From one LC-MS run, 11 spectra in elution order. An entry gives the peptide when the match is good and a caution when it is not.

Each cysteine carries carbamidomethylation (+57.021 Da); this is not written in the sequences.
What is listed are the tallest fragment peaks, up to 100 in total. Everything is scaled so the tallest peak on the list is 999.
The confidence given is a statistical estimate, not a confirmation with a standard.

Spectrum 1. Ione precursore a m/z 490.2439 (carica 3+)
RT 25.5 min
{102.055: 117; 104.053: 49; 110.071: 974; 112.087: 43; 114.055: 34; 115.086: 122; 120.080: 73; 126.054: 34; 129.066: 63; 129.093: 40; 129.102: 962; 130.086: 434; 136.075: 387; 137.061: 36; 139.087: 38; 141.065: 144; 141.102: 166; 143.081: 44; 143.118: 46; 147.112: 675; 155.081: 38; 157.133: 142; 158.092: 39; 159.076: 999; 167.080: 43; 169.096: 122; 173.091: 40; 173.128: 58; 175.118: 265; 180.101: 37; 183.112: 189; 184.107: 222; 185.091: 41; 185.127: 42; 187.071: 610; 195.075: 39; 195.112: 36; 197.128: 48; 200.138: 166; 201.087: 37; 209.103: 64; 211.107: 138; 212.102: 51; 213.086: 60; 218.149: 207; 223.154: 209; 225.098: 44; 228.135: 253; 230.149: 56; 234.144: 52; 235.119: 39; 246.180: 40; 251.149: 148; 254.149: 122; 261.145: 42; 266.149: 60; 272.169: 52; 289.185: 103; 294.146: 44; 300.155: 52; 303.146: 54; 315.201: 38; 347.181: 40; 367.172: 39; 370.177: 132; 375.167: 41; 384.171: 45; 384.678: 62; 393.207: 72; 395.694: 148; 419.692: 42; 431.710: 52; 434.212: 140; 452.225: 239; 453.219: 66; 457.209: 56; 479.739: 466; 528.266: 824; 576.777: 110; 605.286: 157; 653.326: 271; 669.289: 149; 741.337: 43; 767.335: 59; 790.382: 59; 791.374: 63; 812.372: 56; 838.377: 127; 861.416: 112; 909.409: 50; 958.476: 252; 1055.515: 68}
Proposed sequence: DALNPPAHSNYAAK
Chance of being right: 99%
Explained peaks: 110.071 [imm H], 115.086 [internal-AA-CO], 129.102 [y1-H2O], 130.086 [y1-NH3], 136.075 [imm Y], 141.102 [internal-PA-CO], 143.081 [internal-AA], 147.112 [y1], 157.133 [internal-AL-CO], 159.076 [a2], 169.096 [internal-PA], 184.107 [internal-NP-CO], 185.127 [internal-AL], 187.071 [b2], 195.112 [internal-PP], 200.138 [y2-H2O], 209.103 [internal-AH], 212.102 [internal-NP], 218.149 [y2], 225.098 [internal-HS], 228.135 [internal-LN], 266.149 [internal-PPA], 289.185 [y3], 300.155 [b3], 395.694 [y7++], 479.739 [y9++], 528.266 [y10++], 576.777 [y11-NH3++], 653.326 [y6], 790.382 [y7], 861.416 [y8], 958.476 [y9], 1055.515 [y10]

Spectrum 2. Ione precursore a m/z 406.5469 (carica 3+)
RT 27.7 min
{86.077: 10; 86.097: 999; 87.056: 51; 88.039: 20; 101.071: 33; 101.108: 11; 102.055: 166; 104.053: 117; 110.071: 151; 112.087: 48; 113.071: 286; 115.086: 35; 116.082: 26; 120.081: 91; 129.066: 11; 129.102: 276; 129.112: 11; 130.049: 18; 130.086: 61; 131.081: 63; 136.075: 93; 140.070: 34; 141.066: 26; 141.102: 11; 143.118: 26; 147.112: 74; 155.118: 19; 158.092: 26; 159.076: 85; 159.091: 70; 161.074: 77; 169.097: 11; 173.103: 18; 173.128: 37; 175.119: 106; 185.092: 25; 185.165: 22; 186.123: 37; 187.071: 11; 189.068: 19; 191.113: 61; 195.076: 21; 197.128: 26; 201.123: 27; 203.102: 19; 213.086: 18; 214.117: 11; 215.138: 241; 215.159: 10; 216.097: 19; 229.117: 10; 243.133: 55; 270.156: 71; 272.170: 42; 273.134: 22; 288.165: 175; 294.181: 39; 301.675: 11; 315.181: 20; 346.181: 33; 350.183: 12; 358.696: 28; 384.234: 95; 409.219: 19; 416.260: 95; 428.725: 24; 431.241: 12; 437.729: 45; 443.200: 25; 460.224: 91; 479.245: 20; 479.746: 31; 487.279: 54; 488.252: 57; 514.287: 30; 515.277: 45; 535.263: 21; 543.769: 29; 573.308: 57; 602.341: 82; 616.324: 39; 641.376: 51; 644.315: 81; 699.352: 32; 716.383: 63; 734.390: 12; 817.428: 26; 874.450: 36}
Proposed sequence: RLNMEINNGR selected as M+1
Chance of being right: 85%
Explained peaks: 86.097 [imm L/I], 87.056 [imm N], 102.055 [imm E], 104.053 [imm M], 112.087 [imm R-NH3], 129.112 [a1], 158.092 [y1-NH3], 175.119 [y1], 346.181 [y3], 384.234 [b3], 443.200 [y4-NH3], 460.224 [y4], 487.279 [a4], 515.277 [b4], 573.308 [y5], 616.324 [a5], 644.315 [b5]

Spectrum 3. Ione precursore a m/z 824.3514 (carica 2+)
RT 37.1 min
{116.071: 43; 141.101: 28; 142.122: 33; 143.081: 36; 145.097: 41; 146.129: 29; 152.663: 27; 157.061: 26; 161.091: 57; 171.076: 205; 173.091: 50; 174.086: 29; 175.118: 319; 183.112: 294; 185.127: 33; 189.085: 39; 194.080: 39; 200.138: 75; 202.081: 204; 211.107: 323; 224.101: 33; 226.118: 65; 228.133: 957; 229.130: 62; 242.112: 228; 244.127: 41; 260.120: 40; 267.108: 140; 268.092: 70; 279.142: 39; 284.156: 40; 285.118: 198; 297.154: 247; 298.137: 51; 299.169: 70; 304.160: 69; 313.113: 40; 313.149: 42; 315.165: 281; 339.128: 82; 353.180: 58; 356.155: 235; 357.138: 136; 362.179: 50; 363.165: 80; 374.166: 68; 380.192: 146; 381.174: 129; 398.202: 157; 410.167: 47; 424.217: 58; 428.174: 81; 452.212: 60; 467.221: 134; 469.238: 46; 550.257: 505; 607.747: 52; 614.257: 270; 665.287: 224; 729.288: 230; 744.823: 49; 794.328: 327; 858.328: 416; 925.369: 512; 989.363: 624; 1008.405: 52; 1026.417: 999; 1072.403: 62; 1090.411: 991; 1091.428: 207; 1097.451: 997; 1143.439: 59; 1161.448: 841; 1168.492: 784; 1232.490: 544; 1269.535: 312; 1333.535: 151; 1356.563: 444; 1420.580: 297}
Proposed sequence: LNSTAATMEDM(ox)YER
Chance of being right: 99%
Explained peaks: 143.081 [internal-AA], 145.097 [internal-TA-CO], 161.091 [internal-ST-CO], 171.076 [internal-ST-H2O], 173.091 [internal-TA], 174.086 [internal-NS-CO], 175.118 [y1], 189.085 [internal-ST], 200.138 [a2], 202.081 [internal-NS], 211.107 [b2-NH3], 226.118 [internal-TAA-H2O], 228.133 [b2], 244.127 [internal-TAA], 297.154 [b3-H2O], 298.137 [b3-NH3], 304.160 [y2], 315.165 [b3], 374.166 [internal-NSTA], 398.202 [b4-H2O], 467.221 [y3], 469.238 [b5-H2O], 550.257 [y4-CH4SO], 607.747 [y10-H2O++], 614.257 [y4], 665.287 [y5-CH4SO], 729.288 [y5], 794.328 [y6-CH4SO], 858.328 [y6], 925.369 [y7-CH4SO], 989.363 [y7], 1026.417 [y8-CH4SO], 1072.403 [y8-H2O], 1090.411 [y8], 1097.451 [y9-CH4SO], 1143.439 [y9-H2O], 1161.448 [y9], 1168.492 [y10-CH4SO], 1232.490 [y10], 1269.535 [y11-CH4SO], 1333.535 [y11], 1356.563 [y12-CH4SO], 1420.580 [y12]

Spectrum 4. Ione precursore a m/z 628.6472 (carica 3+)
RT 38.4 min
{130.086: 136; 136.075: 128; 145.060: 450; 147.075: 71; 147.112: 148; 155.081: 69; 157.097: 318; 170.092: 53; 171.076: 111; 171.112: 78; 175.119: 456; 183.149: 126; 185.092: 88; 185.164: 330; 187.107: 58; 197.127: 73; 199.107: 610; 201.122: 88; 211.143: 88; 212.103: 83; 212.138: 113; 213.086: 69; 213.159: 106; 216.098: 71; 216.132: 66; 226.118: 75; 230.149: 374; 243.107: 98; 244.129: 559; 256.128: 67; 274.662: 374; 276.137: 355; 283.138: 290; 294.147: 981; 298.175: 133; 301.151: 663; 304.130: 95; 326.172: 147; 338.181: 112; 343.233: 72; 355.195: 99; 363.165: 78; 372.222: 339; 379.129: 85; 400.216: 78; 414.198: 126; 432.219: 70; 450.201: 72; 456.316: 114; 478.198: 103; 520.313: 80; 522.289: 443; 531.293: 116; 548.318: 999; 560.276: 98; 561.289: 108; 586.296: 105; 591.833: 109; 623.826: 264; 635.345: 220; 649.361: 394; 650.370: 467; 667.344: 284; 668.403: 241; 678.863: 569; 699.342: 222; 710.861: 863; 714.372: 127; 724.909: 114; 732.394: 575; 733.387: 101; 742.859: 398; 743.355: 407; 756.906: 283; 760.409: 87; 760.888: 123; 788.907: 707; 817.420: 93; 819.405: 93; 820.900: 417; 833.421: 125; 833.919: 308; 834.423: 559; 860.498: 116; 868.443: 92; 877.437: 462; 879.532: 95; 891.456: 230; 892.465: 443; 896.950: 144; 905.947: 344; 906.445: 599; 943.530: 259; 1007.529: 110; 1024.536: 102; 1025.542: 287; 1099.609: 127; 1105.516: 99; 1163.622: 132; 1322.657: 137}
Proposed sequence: SGVGVSSM(diox)GVMKPDLIM(ox)K
Chance of being right: 50%
Also possible: SGVGVSSMGVM(diox)KPDLIM(ox)K (prob. 40%)
Too few site-determining ions to place the modification firmly.
Explained peaks (top candidate): 130.086 [y1-NH3], 145.060 [b2], 147.112 [y1], 216.132 [a3], 226.118 [b3-H2O], 230.149 [y2-CH4SO], 244.129 [b3], 276.137 [y2-H2O], 283.138 [b4-H2O], 294.147 [y2], 301.151 [b4], 326.172 [internal-PDL], 343.233 [y3-CH4SO], 372.222 [a5], 400.216 [b5], 456.316 [y4-CH4SO], 520.313 [y4], 635.345 [y5], 667.344 [y12-CH4SO++], 699.342 [y12++], 710.861 [y13-CH4SO++], 732.394 [y6], 742.859 [y13++], 743.355 [y13++ M+1], 788.907 [y15-CH4SO++], 820.900 [y15++], 860.498 [y7]

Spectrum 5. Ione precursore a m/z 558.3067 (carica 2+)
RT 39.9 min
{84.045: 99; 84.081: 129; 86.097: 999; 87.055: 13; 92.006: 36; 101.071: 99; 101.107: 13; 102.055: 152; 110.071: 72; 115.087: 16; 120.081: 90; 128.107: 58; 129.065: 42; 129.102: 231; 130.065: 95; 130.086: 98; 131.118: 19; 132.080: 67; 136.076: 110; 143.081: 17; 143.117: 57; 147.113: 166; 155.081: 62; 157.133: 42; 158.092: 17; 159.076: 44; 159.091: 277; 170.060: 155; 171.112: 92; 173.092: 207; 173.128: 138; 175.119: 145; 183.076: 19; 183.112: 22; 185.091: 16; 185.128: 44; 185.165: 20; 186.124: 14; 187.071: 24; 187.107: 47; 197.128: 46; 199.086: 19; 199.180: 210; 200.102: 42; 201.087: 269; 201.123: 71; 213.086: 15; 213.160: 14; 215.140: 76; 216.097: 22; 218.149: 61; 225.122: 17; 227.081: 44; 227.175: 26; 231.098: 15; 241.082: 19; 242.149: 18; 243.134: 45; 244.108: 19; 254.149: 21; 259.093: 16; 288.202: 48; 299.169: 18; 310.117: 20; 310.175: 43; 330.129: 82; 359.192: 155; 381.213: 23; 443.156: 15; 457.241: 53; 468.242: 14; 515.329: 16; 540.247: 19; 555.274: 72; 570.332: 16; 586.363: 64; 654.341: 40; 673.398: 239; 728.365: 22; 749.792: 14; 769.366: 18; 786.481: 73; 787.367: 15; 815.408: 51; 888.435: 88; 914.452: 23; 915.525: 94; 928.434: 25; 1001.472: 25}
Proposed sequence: AEEISAQVLR
Chance of being right: 99%
Explained peaks: 84.045 [imm E-H2O], 86.097 [imm L/I], 101.071 [imm Q], 102.055 [imm E], 158.092 [y1-NH3], 173.092 [a2], 175.119 [y1], 183.076 [b2-H2O], 201.087 [b2], 288.202 [y2], 299.169 [internal-AQV], 330.129 [b3], 515.329 [y4], 586.363 [y5], 673.398 [y6], 786.481 [y7], 915.525 [y8]

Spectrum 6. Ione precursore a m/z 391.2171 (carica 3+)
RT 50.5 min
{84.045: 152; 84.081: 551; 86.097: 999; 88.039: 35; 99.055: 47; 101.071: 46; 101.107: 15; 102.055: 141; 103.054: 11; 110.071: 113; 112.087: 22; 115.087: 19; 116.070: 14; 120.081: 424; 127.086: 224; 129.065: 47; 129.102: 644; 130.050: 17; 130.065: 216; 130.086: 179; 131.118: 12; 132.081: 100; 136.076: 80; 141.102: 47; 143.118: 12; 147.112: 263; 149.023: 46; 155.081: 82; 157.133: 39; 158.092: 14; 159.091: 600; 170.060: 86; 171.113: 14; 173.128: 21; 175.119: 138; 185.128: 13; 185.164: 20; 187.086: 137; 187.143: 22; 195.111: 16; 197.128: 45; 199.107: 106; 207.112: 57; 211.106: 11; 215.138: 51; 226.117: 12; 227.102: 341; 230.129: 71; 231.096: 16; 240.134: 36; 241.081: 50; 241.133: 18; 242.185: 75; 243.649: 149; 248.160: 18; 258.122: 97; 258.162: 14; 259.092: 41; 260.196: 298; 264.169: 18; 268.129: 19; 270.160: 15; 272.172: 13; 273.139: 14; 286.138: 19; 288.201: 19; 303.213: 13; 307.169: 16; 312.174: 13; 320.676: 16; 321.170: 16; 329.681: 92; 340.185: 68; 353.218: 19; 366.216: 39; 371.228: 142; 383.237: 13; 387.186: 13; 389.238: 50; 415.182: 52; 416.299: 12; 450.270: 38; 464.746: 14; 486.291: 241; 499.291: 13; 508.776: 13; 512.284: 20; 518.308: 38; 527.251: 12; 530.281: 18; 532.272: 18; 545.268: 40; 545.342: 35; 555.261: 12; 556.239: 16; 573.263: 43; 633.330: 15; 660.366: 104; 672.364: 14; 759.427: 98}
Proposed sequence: GPAWVDELRK selected as M+1
Chance of being right: 85%
Explained peaks: 84.045 [imm E-H2O], 84.081 [imm K-NH3], 86.097 [imm L/I], 88.039 [imm D], 101.107 [imm K], 102.055 [imm E], 112.087 [imm R-NH3], 127.086 [a2], 129.102 [y1-H2O], 130.086 [y1-NH3], 147.112 [y1], 155.081 [b2], 159.091 [imm W], 226.117 [b3], 264.169 [y4-H2O++], 303.213 [y2], 416.299 [y3], 464.746 [y7-NH3++], 508.776 [y8++], 545.342 [y4], 660.366 [y5], 759.427 [y6]

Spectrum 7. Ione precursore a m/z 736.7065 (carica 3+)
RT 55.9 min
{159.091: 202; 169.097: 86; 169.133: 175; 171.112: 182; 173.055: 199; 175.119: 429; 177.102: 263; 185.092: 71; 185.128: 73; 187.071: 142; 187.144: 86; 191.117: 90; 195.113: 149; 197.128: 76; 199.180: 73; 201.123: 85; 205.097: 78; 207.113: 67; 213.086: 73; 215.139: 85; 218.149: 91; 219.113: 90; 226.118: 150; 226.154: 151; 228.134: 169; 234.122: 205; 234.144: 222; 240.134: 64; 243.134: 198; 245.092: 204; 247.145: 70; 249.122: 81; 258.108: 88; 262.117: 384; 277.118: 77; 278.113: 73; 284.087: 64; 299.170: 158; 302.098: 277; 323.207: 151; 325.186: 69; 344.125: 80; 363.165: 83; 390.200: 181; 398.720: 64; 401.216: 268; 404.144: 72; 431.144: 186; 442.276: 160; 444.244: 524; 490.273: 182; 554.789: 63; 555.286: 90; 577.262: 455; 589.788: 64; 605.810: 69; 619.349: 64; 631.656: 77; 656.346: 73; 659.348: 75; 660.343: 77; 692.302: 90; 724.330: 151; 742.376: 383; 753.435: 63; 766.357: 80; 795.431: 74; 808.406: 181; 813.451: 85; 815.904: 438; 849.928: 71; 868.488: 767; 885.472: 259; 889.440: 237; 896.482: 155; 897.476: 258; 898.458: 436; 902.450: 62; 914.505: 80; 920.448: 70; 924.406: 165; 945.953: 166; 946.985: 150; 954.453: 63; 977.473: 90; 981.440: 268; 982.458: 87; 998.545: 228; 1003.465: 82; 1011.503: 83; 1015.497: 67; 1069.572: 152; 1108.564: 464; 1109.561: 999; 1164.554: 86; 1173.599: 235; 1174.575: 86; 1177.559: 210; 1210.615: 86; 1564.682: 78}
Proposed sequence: none found

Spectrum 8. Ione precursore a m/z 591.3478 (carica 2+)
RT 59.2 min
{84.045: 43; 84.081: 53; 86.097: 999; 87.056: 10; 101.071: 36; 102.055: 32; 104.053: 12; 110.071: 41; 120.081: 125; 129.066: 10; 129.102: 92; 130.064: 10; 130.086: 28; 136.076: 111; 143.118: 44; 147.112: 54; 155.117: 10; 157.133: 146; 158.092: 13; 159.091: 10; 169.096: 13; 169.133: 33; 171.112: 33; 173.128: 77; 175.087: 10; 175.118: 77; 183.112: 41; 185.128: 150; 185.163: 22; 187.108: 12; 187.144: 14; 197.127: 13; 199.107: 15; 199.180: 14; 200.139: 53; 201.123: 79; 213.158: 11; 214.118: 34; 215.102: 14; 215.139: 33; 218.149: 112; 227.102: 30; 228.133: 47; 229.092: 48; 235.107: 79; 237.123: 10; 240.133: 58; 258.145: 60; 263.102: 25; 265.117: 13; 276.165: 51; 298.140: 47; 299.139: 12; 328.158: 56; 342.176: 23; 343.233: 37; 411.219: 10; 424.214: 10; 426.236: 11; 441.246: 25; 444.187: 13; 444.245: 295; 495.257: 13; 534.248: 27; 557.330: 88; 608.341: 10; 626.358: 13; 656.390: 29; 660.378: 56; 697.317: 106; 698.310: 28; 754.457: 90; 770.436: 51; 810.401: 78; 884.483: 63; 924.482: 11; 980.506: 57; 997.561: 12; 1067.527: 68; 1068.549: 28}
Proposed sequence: LAINNVLPEAK
Chance of being right: 99%
Explained peaks: 84.045 [imm E-H2O], 84.081 [imm K-NH3], 86.097 [imm L/I], 87.056 [imm N], 102.055 [imm E], 129.102 [y1-H2O], 130.086 [y1-NH3], 147.112 [y1], 157.133 [a2], 185.128 [b2], 185.163 [internal-VL-CO], 199.107 [internal-PE-CO], 200.139 [y2-H2O], 201.123 [y2-NH3], 213.158 [internal-VL], 214.118 [internal-NV], 218.149 [y2], 227.102 [internal-PE], 228.133 [internal-IN], 229.092 [internal-NN], 298.140 [internal-PEA], 328.158 [internal-NNV], 342.176 [internal-INN], 411.219 [internal-LPEA], 426.236 [y4-H2O], 441.246 [internal-INNV], 444.245 [y4], 557.330 [y5], 608.341 [b6-NH3], 656.390 [y6], 770.436 [y7], 884.483 [y8], 997.561 [y9]

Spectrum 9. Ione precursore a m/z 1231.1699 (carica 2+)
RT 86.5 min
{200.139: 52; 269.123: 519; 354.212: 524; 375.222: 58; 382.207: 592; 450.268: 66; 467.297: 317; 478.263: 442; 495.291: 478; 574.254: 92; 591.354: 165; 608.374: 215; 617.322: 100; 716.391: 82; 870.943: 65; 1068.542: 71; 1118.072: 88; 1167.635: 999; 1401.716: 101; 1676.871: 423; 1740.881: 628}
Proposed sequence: LIPGNILPLESM(ox)PPGTVVNQVEK
Chance of being right: 85%
Explained peaks: 269.123 [internal-PGN], 375.222 [y3], 382.207 [internal-IPGN], 467.297 [a5], 478.263 [b5-NH3], 495.291 [b5], 574.254 [internal-PLESM(ox)], 591.354 [b6-NH3], 608.374 [b6], 617.322 [y5], 716.391 [y6], 870.943 [y16++], 1118.072 [y21++], 1167.635 [y11], 1676.871 [y16-CH4SO], 1740.881 [y16]

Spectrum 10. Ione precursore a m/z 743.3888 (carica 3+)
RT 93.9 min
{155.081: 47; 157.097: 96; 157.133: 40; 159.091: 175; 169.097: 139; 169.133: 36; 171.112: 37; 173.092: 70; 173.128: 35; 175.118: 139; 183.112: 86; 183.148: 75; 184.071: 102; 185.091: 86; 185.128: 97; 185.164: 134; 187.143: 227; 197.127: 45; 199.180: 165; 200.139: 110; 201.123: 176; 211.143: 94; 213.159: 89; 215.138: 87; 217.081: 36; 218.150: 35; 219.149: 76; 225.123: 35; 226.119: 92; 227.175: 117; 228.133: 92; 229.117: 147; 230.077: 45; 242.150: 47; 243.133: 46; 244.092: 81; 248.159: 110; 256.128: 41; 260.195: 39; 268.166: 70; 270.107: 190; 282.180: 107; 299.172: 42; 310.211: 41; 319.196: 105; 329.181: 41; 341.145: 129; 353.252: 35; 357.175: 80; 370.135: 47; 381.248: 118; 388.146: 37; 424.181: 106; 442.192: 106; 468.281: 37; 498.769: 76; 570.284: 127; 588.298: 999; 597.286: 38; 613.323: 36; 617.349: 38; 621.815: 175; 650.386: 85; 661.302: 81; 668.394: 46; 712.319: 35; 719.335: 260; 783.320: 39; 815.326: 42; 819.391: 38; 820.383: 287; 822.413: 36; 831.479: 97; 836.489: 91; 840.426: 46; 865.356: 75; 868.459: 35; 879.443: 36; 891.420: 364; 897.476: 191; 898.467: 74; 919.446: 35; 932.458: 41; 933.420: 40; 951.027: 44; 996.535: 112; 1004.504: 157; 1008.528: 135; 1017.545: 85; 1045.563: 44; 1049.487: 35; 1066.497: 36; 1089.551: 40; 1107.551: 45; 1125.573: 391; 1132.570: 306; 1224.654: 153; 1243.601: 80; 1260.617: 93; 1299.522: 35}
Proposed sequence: VAQFTAFSIQDGETLEDLLK selected as M+3
Chance of being right: 80%
Explained peaks: 171.112 [b2], 187.143 [y3++], 260.195 [y2], 299.172 [b3], 617.349 [y5], 621.815 [y11-H2O++], 831.479 [y7], 1017.545 [y9], 1132.570 [y10], 1243.601 [y11-NH3], 1260.617 [y11]

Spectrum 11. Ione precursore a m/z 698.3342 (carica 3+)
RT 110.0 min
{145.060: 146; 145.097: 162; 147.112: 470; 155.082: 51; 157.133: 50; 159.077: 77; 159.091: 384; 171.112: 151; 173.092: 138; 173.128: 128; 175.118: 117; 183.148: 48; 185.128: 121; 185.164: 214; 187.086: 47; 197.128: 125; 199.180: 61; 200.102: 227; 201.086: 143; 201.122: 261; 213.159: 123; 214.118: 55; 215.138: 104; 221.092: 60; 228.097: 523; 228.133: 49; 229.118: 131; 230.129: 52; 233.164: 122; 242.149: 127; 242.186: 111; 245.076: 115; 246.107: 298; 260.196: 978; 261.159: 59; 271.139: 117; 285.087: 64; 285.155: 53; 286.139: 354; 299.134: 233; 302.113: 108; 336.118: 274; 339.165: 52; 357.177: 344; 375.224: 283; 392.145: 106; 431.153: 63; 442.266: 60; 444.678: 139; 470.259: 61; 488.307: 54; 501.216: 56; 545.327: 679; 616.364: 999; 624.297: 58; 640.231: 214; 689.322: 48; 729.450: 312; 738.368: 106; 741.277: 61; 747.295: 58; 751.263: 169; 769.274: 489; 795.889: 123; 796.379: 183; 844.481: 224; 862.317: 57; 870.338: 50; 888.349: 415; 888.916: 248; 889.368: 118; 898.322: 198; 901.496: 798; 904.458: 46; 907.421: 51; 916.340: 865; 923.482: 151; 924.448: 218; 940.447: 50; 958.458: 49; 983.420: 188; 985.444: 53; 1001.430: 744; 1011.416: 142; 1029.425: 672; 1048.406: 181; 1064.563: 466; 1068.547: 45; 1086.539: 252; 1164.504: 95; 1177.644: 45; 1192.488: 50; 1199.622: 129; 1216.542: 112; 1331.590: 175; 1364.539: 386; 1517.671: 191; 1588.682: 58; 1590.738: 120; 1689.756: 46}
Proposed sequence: SGTAWDEFIYGDLAGLDLK plus a sodium ion in place of a proton (+21.982 Da), site not determined
Chance of being right: 90%
Explained peaks: 145.060 [b2], 145.097 [internal-TA-CO], 147.112 [y1], 155.082 [internal-TA-H2O], 157.133 [internal-LA-CO], 159.077 [internal-GT], 159.091 [imm W], 171.112 [internal-GL], 173.092 [internal-TA], 185.128 [internal-LA], 201.122 [internal-DL-CO], 221.092 [internal-YG], 228.097 [b3-H2O], 229.118 [internal-DL], 233.164 [internal-FI-CO], 242.149 [internal-LAG], 242.186 [y2-H2O], 246.107 [b3], 260.196 [y2], 261.159 [internal-FI], 286.139 [internal-GDL], 299.134 [b4-H2O], 302.113 [internal-WD], 336.118 [internal-YGD], 357.177 [internal-GDLA], 375.224 [y3], 488.307 [y4], 545.327 [y5], 616.364 [y6], 729.450 [y7], 738.368 [y13++], 741.277 [a7], 751.263 [b7-H2O], 769.274 [b7], 795.889 [y14++], 844.481 [y8], 888.349 [a8], 888.916 [y15++], 898.322 [b8-H2O], 901.496 [y9], 916.340 [b8], 924.448 [y16++], 1001.430 [a9], 1011.416 [b9-H2O], 1029.425 [b9], 1064.563 [y10], 1177.644 [y11], 1192.488 [b10], 1364.539 [b12]

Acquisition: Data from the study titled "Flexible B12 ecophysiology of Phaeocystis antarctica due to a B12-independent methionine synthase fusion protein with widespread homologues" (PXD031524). Sample species: Phaeocystis antarctica. The proteins had been digested by trypsin. Instrument for these spectra: Q Exactive.